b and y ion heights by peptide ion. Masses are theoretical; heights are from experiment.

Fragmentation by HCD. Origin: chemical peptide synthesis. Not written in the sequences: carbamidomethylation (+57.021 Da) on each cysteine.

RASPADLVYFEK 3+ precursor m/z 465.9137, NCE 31
(598.29,999) b6
(586.29,505) y4
(711.38,301) b7
(685.36,256) y5
(315.18,242) b3
(423.22,215) y3
(483.27,161) b5
(276.16,159) y2
(147.11,117) y1
(206.62,70) b4 2+
(913.47,58) y7
(798.44,54) y6
(810.45,39) b8
(299.65,22) b6 2+
(293.65,21) y4 2+
(356.19,20) b7 2+
(242.14,20) b5 2+
(228.15,17) b2
(343.18,14) y5 2+
(584.80,10) y10 2+
(158.09,9) b3 2+
(973.51,8) b9
(984.50,7) y8
(457.24,6) y7 2+

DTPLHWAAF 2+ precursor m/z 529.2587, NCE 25
(166.09,999) y1
(217.08,905) b2
(421.22,842) y7 2+
(841.44,777) y7
(892.43,519) b8
(821.39,244) b7
(237.12,237) y2
(446.72,59) b8 2+
(564.28,53) b5
(750.36,50) b6
(411.20,31) b7 2+
(494.24,16) y4

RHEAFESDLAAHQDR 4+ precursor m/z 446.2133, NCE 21
(506.74,999) y9 2+
(571.27,730) y10 2+
(644.80,566) y11 2+
(247.63,548) b4 2+
(494.25,447) b4
(385.68,433) b6 2+
(405.71,328) y7 2+
(486.71,259) b8 2+
(321.16,243) b5 2+
(430.20,221) y11 3+
(212.11,197) b3 2+
(463.23,188) y8 2+
(386.18,177) b10 3+
(641.32,157) b5
(555.26,146) y4
(349.17,140) y6 2+
(423.21,136) b3
(418.20,126) y3
(294.17,126) b2
(626.30,121) y5
(680.32,100) y12 2+
(543.25,97) b9 2+
(278.14,86) y4 2+
(429.20,79) b7 2+
(697.34,78) y6
(313.65,77) y5 2+
(578.77,76) b10 2+
(175.12,47) y1
(147.59,46) b2 2+
(455.55,39) b12 3+
(770.36,39) b6
(338.17,33) y9 3+
(498.24,29) b13 3+
(972.42,28) b8
(290.15,22) y2
(744.84,19) y13 2+
(453.88,16) y12 3+
(614.29,15) b11 2+
(810.42,14) y7
(1012.48,13) y9
(536.58,13) b14 3+
(496.90,12) y13 3+
(542.58,9) y14 3+
(857.39,7) b7
(409.86,6) b11 3+
(362.51,5) b9 3+
(309.15,5) y8 3+

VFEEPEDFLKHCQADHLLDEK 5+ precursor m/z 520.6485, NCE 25
(699.32,999) b17 3+
(699.00,932) y17 3+
(276.16,322) y2
(623.64,302) y15 3+
(247.14,253) b2
(742.02,109) y18 3+
(505.23,89) b4
(737.02,82) b18 3+
(666.65,73) y16 3+
(504.27,69) y4
(602.28,62) b5
(614.78,60) y10 2+
(536.27,56) y13 3+
(683.31,55) y11 2+
(147.11,50) y1
(785.03,50) y19 3+
(376.19,49) b3
(747.36,48) y12 2+
(498.58,35) y12 3+
(455.88,35) y11 3+
(391.18,33) y3
(617.35,33) y5
(377.71,19) y6 2+
(934.95,19) y15 2+
(846.35,19) b7
(410.19,17) y10 3+
(470.74,16) y8 2+
(803.90,15) y13 2+
(553.92,13) b13 3+
(309.18,13) y5 2+

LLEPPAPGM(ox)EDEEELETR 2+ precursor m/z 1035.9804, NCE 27
(858.38,999) y15 2+
(1450.60,117) y12
(725.80,83) y12 2+
(621.36,57) b6
(227.18,48) b2
(809.85,33) y14 2+
(276.17,26) y2
(1618.69,21) y14
(356.22,20) b3
(1715.74,18) y15
(761.32,17) y13 2+
(922.90,16) y16 2+
(518.29,15) y4
(905.42,13) y7
(405.21,12) y3
(647.34,9) y5
(175.12,9) y1
(1149.49,9) y9
(1521.64,8) y13
(776.38,8) y6
(453.27,7) b4
(1020.45,6) y8
(1353.55,5) y11

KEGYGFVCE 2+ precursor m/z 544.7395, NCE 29
(308.09,999) y2
(781.39,614) b7
(148.06,299) y1
(682.32,299) b6
(941.42,109) b8
(407.16,90) y3
(478.23,45) b4
(535.25,38) b5
(258.14,30) b2
(391.20,26) b7 2+
(554.23,26) y4
(315.17,19) b3
(341.66,14) b6 2+
(471.21,11) b8 2+
(611.25,9) y5
(831.33,6) y7
(774.31,3) y6

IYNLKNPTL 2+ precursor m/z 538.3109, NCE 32
(799.47,999) y7
(277.15,878) b2
(746.42,782) b6
(391.20,749) b3
(330.20,645) y3
(572.34,594) y5
(444.25,524) y4
(685.42,410) y6
(132.10,376) y1
(962.53,323) y8
(233.15,215) y2
(504.28,152) b4
(472.76,122) b8 2+
(944.52,121) b8
(632.38,116) b5
(422.24,71) b7 2+